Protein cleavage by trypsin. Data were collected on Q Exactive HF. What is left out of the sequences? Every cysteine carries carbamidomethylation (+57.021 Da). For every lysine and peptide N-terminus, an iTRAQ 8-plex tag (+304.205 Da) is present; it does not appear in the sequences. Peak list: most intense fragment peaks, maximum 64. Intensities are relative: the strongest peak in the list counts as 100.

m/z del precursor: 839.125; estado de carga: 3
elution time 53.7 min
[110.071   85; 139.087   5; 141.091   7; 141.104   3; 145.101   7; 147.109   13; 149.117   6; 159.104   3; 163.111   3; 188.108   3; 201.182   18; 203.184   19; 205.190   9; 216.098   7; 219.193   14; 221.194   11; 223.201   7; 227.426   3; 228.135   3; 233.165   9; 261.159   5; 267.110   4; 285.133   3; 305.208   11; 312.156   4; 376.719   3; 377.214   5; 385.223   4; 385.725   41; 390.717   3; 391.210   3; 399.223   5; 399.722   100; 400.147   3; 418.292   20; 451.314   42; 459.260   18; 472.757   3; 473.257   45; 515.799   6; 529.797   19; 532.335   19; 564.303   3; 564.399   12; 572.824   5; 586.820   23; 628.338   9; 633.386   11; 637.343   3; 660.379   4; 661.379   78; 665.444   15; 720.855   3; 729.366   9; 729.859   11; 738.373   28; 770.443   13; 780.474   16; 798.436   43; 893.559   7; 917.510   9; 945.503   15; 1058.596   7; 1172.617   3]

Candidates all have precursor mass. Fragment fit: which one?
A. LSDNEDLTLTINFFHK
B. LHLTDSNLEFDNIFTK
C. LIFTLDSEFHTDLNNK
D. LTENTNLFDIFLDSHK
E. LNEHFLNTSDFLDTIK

The answer is E.

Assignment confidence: 99%
Explained peaks:
399.72 → b(4)++
110.07 → H immonium
661.38 → b(3)
473.26 → b(5)++
798.44 → b(4)
451.31 → y(1)
738.37 → b(10)++
586.82 → b(7)++
418.29 → b(1)
529.80 → b(6)++
532.34 → b(2)
780.47 → y(4)
945.50 → b(5)
665.44 → y(3)
770.44 → a(4)
564.40 → y(2)
633.39 → a(3)
729.86 → b(10)-NH3++
305.21 → whole tag
729.37 → b(10)-H2O++
233.17 → internal FL-CO
628.34 → b(8)-H2O++
917.51 → a(5)
1058.60 → b(6)
893.56 → y(5)
216.10 → internal NT
261.16 → internal FL
267.11 → internal EH
391.21 → b(4)-NH3++
1172.62 → b(7)
637.34 → b(8)++
228.14 → internal LN
285.13 → internal HF
390.72 → b(4)-H2O++